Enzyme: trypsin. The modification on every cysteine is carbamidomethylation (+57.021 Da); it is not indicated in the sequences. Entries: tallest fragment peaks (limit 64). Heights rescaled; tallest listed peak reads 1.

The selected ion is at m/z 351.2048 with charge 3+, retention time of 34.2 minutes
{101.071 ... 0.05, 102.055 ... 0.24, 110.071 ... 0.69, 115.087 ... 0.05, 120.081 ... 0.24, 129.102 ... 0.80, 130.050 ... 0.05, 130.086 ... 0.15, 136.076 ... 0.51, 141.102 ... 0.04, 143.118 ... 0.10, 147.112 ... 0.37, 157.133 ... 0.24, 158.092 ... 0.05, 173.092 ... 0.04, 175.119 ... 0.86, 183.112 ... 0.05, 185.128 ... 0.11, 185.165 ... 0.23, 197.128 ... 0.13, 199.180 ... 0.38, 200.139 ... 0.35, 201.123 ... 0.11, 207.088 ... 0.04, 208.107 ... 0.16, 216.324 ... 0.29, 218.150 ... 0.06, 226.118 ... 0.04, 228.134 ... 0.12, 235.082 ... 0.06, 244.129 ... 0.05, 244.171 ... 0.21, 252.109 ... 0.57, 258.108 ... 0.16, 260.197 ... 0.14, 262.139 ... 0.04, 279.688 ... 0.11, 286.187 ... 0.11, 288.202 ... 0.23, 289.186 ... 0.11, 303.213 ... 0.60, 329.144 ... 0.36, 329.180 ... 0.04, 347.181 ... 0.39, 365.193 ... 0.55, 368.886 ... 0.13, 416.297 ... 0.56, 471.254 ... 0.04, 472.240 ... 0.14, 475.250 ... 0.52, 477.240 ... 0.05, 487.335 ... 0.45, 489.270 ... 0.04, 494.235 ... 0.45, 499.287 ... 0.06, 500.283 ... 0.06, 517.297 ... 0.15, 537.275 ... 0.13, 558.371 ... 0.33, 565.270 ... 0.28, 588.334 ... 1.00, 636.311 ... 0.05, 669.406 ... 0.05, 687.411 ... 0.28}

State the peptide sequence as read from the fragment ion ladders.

With a charge of 3+, the precursor at m/z 351.2048 amounts to 1050.593 Da as a neutral molecule.

y ladder (C-terminus first), start = water + proton (19.018):
y1 175.119: +156.101 = R
y2 303.213: +128.094 = K
y3 416.297: +113.084 = L/I
y4 487.335: +71.038 = A
y5 558.371: +71.036 = A
y6 687.411: +129.040 = E
Last y ion to whole peptide (MH+): 364.19 = a stretch that the mass alone does not identify

Starting from a proton (1.007), the b series reads from the N-terminus:
b2 252.109: +251.102 = a gap that fits H + N (order open)
b3 365.193: +113.084 = L/I
b4 494.235: +129.042 = E
b5 565.270: +71.035 = A
b6 636.311: +71.041 = A
Beyond the last b ion, up to the whole peptide (MH+, less water): 397.28 = a stretch that the mass alone does not identify

Putting the steps together: [251.102]LEAALKR. This is not a full sequence. L = Leu or Ile.

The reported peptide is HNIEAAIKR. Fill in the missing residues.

Gap 251.102 -> HN (251.102)
Its calculated mass is 1050.593 Da, and the precursor gives 1050.593.

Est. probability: 99%
Labelled peaks:
y(1) 175.119
immonium H 110.071
y(2) 303.213
b(2) 252.109
y(3) 416.297
b(3) 365.193
y(4) 487.335
b(4) 494.235
b(3)-H2O 347.181
y(3)-NH3++ 200.139
y(5) 558.371
b(5) 565.270
y(6) 687.411
int(AI-CO) 157.133
immonium E 102.055
y(4)++ 244.171
a(5) 537.275
int(NI) 228.134
y(5)++ 279.688
int(AI) 185.128
y(2)-NH3 286.187
b(2)-NH3 235.082
b(6) 636.311
y(1)-NH3 158.092
y(6)-H2O 669.406